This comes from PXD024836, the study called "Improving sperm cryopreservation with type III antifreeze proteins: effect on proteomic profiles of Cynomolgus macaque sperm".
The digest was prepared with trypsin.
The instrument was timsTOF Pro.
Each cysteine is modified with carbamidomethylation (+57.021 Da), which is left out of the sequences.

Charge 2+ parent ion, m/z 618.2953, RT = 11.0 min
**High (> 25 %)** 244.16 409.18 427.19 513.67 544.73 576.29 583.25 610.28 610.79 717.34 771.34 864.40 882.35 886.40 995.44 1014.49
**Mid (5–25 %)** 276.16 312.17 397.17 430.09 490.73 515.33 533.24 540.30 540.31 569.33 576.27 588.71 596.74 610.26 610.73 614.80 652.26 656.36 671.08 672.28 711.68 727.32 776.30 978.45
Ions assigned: 312.17 (y2+ +HR) | 717.34 (y5+ +YQN) | 864.40 (y6+ +F) | 978.45 (y7+ +N) | 533.24 (y8++ +S)
Peptide: GLSNFYQNHR
How sure: 90%
Chemical formula: C54H78N18O16
Mass error: -6.7 ppm
Cleavages seen: 5 of 9
Order taken from the database: G1-L2, Y6-N8, H9-R10